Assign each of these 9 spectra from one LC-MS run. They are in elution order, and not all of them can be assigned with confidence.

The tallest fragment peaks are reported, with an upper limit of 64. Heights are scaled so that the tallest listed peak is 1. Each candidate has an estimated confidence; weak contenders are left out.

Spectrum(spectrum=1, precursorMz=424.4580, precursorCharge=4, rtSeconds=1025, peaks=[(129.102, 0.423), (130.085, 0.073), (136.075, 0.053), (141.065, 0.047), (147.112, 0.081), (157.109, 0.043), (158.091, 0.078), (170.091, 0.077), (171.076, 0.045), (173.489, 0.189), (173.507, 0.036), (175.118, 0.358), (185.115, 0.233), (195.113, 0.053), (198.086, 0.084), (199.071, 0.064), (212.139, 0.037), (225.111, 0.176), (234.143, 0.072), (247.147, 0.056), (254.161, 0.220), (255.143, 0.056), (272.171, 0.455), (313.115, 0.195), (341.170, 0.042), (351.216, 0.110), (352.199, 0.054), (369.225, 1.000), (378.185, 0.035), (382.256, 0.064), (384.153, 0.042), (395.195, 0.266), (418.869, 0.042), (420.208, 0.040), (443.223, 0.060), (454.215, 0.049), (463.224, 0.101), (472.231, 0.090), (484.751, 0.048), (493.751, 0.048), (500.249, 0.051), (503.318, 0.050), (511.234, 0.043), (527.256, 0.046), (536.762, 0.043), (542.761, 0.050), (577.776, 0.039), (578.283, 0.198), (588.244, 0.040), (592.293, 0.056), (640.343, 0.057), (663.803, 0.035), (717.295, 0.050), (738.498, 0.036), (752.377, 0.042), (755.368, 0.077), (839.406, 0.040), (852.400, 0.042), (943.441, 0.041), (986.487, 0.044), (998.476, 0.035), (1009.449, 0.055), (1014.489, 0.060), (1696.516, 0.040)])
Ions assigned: 175.118 = y1 +R | 272.171 = y2 +P | 369.225 = y3 +P | 185.115 = y3^2 | 341.170 = y7^2 | 752.377 = y8 +A | 839.406 = y9 +S | 420.208 = y9^2 | 254.161 = b2 +RP | 382.256 = b3 +K | 640.343 = b5 +EE | 755.368 = b6 +D | 378.185 = b6^2 | 943.441 = b8 +TS | 472.231 = b8^2 | 1014.489 = b9 +A | 577.776 = b11^2 +GT(-h2o) | 663.803 = b13^2 +GD | 157.109 = y1-H2O | 158.091 = y1-NH3 | 255.143 = y2-NH3 | 351.216 = y3-H2O | 352.199 = y3-NH3 | 247.147 = b4-H2O^2 | 463.224 = b8-H2O^2 | 527.256 = b10-H2O^2 | 986.487 = a9 | 141.065 = int GT(-h2o) | 195.113 = int PP | 198.086 = int GT(-h2o)G | 313.115 = int GT(-h2o)GD
Proposed sequence: RPKEEDTSAGT(-h2o)GDPPR
How sure: fair, 65%
Not ruled out: RPKEEDTSAGTGD(-h2o)PPR (speculative, 15%)
Localization is not certain.

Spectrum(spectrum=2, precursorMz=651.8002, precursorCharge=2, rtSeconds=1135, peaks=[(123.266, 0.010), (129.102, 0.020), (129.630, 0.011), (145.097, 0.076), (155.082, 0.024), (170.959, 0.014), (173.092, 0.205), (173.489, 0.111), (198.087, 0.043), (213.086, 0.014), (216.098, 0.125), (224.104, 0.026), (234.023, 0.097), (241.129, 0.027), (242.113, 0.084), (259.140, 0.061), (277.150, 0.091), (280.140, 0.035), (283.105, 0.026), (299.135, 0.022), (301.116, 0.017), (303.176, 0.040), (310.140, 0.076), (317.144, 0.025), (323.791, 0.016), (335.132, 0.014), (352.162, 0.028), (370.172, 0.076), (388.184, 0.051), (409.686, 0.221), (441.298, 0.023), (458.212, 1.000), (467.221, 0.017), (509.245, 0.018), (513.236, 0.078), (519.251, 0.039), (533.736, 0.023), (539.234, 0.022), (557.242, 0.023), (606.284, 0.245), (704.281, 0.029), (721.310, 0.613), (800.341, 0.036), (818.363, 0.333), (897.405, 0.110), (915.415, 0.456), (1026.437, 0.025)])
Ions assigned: 303.176 = y3 +AGR | 519.251 = y5 +SE | 606.284 = y6 +S | 721.310 = y7 +N(deam) | 818.363 = y8 +P | 409.686 = y8^2 | 915.415 = y9 +P | 458.212 = y9^2 | 173.092 = b2 +AT | 388.184 = b4 +SQ | 704.281 = y7-NH3 | 897.405 = y9-H2O | 513.236 = y10-H2O^2 | 557.242 = y11-NH3^2 | 155.082 = b2-H2O | 242.113 = b3-H2O | 370.172 = b4-H2O | 467.221 = b5-H2O | 145.097 = a2 | 198.087 = int SQ-H2O | 213.086 = int PN(deam) | 216.098 = int SQ | 299.135 = int TSQ-H2O | 310.140 = int PPN(deam) | 317.144 = int TSQ
Proposed sequence: ATSQPPN(deam)SSEAGR
How sure: firm, 99%

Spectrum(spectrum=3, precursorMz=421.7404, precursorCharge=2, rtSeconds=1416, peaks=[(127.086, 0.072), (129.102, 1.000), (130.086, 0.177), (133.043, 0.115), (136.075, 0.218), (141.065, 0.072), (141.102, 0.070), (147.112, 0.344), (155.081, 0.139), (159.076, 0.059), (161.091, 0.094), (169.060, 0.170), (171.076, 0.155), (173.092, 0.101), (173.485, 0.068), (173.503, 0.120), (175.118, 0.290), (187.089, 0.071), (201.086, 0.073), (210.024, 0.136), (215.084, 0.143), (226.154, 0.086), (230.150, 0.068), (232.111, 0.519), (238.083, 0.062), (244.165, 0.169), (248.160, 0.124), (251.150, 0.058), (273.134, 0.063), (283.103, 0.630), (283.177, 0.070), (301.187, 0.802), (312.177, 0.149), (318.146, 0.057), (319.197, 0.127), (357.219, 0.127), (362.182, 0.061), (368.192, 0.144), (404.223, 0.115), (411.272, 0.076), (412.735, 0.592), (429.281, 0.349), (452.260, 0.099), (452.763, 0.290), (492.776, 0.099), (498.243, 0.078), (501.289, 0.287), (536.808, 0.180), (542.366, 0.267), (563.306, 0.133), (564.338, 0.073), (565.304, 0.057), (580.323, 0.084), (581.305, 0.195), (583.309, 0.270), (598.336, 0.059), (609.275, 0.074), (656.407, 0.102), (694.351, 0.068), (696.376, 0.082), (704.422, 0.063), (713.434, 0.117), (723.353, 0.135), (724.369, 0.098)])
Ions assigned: 147.112 = y1 +K | 244.165 = y2 +P | 301.187 = y3 +G | 429.281 = y4 +K | 542.366 = y5 +L | 656.407 = y6 +N | 713.434 = y7 +G | 357.219 = y7^2 | 696.376 = b7 | 129.102 = y1-H2O | 130.086 = y1-NH3 | 226.154 = y2-H2O | 283.177 = y3-H2O | 411.272 = y4-H2O | 169.060 = b2-H2O | 283.103 = b3-H2O | 581.305 = b6-H2O | 159.076 = a2 | 412.735 = precursor-H2O^2
Proposed sequence: EGNLKGPK
How sure: firm, 99%

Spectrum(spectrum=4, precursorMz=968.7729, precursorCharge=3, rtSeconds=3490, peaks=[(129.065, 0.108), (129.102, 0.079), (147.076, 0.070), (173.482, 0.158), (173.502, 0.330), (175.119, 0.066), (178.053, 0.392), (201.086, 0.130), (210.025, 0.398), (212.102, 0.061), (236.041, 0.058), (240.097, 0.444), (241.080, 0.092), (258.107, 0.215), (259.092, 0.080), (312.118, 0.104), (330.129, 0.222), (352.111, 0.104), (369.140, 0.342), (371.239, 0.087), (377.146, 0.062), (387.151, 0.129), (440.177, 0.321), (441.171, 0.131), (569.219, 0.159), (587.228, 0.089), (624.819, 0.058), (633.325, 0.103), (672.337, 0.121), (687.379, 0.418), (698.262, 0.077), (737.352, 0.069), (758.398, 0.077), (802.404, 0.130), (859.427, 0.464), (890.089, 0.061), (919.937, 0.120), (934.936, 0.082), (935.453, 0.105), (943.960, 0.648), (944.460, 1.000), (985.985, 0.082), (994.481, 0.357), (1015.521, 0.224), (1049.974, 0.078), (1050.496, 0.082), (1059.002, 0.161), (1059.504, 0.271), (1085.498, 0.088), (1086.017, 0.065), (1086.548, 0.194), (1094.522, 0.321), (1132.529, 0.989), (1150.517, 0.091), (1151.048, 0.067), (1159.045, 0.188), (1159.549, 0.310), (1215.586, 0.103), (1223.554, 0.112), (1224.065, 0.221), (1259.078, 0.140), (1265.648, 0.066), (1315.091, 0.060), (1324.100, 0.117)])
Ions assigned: 175.119 = y1 +R | 371.239 = y3 +PV | 687.379 = y7 | 802.404 = y8 +N(deam) | 859.427 = y9 +G | 1015.521 = y11 +GV | 1086.548 = y12 +A | 1215.586 = y13 +E | 672.337 = y14^2 +K | 943.960 = y19^2 | 994.481 = y20^2 +T | 1059.002 = y21^2 +E | 1094.522 = y22^2 +A | 1159.045 = y23^2 +E | 1223.554 = y24^2 +E | 1259.078 = y25^2 +A | 258.107 = b2 +EQ | 387.151 = b3 +E | 587.228 = b5 +AE | 934.936 = y19-H2O^2 | 935.453 = y19-NH3^2 | 1050.496 = y21-NH3^2 | 1085.498 = y22-H2O^2 | 1086.017 = y22-NH3^2 | 1150.517 = y23-NH3^2 | 1315.091 = y26-NH3^2 | 240.097 = b2-H2O | 241.080 = b2-NH3 | 369.140 = b3-H2O | 440.177 = b4-H2O | 569.219 = b5-H2O | 698.262 = b6-H2O | 129.065 = int AG | 201.086 = int EA | 259.092 = int EE | 312.118 = int EAE-H2O | 330.129 = int EAE | 944.460 = y19^2 M+1 | 1059.504 = y21^2 M+1 | 1159.549 = y23^2 M+1 | 1224.065 = y24^2 M+1
Proposed sequence: EQEAEEAETPSTEEKEAGVGN(deam)GTSAPVR isolated at M+1
How sure: good, 90%

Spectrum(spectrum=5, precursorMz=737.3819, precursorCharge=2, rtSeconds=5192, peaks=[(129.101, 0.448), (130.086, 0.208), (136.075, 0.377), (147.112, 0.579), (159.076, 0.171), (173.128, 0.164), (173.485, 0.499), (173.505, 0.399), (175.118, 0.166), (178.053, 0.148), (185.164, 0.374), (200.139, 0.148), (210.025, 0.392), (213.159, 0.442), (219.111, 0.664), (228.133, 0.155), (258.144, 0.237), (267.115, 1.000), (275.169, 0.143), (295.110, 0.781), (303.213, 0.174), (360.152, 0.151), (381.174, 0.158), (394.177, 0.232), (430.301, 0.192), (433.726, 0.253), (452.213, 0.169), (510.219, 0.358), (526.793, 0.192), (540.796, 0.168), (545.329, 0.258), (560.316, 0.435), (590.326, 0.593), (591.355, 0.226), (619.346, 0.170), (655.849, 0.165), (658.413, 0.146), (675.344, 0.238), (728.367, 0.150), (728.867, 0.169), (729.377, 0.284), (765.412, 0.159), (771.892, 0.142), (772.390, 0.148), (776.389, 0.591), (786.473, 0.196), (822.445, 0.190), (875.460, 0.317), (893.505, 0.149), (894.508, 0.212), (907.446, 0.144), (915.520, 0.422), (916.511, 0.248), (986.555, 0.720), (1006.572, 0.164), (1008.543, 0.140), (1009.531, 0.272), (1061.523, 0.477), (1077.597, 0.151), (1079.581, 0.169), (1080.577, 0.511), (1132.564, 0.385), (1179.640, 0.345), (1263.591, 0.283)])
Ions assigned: 147.112 = y1 +K | 430.301 = y4 +ALV | 545.329 = y5 +D | 658.413 = y6 +L | 786.473 = y7 +Q | 915.520 = y8 +E | 986.555 = y9 +A | 159.076 = b2 +AS | 360.152 = b5 +SGG | 129.101 = y1-H2O | 130.086 = y1-NH3 | 728.367 = precursor-H2O^2 | 728.867 = precursor-NH3^2
Proposed sequence: ASSGGQAEQLDALVK
How sure: firm, 99%

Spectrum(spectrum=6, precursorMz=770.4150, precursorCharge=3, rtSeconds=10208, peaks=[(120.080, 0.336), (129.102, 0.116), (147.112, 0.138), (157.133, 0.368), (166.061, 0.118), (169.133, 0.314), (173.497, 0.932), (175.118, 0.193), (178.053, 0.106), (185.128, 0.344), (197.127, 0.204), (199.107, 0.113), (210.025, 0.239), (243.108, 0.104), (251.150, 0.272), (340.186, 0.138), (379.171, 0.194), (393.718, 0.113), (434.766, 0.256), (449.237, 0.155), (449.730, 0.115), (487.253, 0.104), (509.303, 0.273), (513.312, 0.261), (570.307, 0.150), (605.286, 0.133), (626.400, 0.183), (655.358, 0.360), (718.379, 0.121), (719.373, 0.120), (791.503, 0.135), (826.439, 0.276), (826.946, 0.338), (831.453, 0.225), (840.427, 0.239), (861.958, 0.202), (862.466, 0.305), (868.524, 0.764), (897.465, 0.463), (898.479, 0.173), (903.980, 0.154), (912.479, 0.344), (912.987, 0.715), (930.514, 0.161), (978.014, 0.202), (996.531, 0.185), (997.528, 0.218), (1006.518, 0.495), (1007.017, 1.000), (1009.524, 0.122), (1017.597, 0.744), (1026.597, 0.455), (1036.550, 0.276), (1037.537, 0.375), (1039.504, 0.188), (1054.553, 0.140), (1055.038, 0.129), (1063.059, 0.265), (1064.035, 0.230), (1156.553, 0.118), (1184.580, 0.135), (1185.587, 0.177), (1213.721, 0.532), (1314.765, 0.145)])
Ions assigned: none
Proposed sequence: unassigned

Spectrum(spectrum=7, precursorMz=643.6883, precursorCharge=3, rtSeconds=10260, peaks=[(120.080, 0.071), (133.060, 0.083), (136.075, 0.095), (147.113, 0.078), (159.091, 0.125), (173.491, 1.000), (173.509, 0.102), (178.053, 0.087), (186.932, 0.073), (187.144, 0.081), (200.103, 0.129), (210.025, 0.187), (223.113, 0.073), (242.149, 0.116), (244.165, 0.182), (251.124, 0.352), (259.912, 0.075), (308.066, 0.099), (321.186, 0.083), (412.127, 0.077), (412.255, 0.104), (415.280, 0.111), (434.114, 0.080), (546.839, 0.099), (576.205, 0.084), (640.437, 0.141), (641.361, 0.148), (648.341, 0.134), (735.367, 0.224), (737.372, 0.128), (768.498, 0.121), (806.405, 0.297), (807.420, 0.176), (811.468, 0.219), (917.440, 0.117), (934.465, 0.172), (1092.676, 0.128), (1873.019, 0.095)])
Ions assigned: 147.113 = y1 +K | 648.341 = y6 | 735.367 = y7 +S | 806.405 = y8 +A | 934.465 = y9 +Q | 641.361 = b7 | 811.468 = b9 +LG | 917.440 = y9-NH3 | 242.149 = int GIA
Proposed sequence: IGIASQALGIAQASLDCAVK
How sure: good, 90%

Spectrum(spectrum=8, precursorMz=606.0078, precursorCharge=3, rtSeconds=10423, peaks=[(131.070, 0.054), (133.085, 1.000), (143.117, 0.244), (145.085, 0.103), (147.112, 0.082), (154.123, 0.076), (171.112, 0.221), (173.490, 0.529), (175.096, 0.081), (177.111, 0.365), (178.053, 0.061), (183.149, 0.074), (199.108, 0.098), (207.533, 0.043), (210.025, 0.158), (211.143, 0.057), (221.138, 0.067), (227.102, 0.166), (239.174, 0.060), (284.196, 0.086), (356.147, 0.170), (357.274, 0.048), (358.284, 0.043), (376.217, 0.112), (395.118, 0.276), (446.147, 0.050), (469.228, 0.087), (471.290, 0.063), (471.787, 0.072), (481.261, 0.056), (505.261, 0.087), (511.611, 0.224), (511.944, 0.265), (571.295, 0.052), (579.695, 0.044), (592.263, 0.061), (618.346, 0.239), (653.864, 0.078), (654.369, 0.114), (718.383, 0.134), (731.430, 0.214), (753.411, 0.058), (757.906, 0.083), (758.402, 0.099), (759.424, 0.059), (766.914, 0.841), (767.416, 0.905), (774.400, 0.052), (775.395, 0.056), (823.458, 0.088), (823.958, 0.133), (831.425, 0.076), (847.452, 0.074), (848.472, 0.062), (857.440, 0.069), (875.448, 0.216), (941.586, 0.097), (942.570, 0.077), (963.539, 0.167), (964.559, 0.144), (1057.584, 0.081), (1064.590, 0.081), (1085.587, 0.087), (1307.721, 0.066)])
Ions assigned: 147.112 = y1 +K | 376.217 = y3 +TQ | 505.261 = y4 +E | 618.346 = y5 +L | 731.430 = y6 +I | 471.290 = y8^2 +PL | 653.864 = y11^2 +E(na)LT | 718.383 = y12^2 +E | 766.914 = y13^2 +P | 511.611 = y13^3 | 823.458 = y14^2 +L | 171.112 = b2 +GL | 284.196 = b3 +L | 774.400 = b7 | 875.448 = b8 +T | 1085.587 = b10 +PL | 757.906 = y13-H2O^2 | 758.402 = y13-NH3^2 | 857.440 = b8-H2O | 143.117 = a2 | 847.452 = a8 | 1057.584 = a10 | 471.787 = y8^2 M+1 | 511.944 = y13^3 M+1 | 654.369 = y11^2 M+1 | 767.416 = y13^2 M+1 | 823.958 = y14^2 M+1
Proposed sequence: GLLPEELTPLILETQK + a sodium ion in place of a proton (+21.982 Da) (site open)
How sure: good, 90%

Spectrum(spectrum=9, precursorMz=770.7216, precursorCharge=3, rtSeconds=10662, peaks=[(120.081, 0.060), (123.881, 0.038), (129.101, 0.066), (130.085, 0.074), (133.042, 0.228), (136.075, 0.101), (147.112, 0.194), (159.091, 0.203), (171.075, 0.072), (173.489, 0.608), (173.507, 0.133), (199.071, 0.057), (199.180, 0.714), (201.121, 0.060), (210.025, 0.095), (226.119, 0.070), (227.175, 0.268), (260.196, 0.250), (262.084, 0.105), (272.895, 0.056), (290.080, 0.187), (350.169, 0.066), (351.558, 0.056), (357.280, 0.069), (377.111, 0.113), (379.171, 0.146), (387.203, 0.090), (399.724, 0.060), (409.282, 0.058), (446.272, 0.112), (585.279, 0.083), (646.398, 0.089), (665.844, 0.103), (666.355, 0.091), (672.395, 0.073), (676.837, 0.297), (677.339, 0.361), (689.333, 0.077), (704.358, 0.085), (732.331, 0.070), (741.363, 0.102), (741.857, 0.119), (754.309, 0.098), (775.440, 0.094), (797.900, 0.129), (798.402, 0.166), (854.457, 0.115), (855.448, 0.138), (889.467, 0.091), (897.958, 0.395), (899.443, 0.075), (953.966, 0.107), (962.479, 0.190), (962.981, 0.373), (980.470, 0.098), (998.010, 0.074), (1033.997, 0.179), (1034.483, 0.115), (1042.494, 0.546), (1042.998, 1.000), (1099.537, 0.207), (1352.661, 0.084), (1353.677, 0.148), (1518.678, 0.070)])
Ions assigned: 147.112 = y1 +K | 260.196 = y2 +I | 446.272 = y3 +W | 646.398 = y5 +SL | 775.440 = y6 +E | 665.844 = y11^2 | 741.363 = y12^2 +E(na) | 797.900 = y13^2 +L | 854.457 = y14^2 +L | 897.958 = y15^2 +S | 962.479 = y16^2 +E | 1042.494 = y17^2 +C(cam) | 227.175 = b2 +LL | 387.203 = b3 +C(cam) | 980.470 = b8 | 129.101 = y1-H2O | 130.085 = y1-NH3 | 953.966 = y16-NH3^2 | 1033.997 = y17-NH3^2 | 585.279 = b5-H2O | 1518.678 = b13-NH3 | 199.180 = a2 | 201.121 = int SL | 262.084 = int C(cam)E-CO | 290.080 = int C(cam)E | 377.111 = int C(cam)ES | 133.042 = C(cam) immonium | 159.091 = W immonium | 798.402 = y13^2 M+1 | 962.981 = y16^2 M+1 | 1042.998 = y17^2 M+1
Proposed sequence: LLC(cam)ESLLEPGC(cam)QLESLWIK, carrying a sodium ion in place of a proton (+21.982 Da) at an undetermined site
How sure: good, 90%

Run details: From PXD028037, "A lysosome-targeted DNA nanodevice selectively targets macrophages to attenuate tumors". This one is from Mus musculus. Cleavage enzyme: trypsin. Instrument = Orbitrap Fusion Lumos; fragmentation = HCD.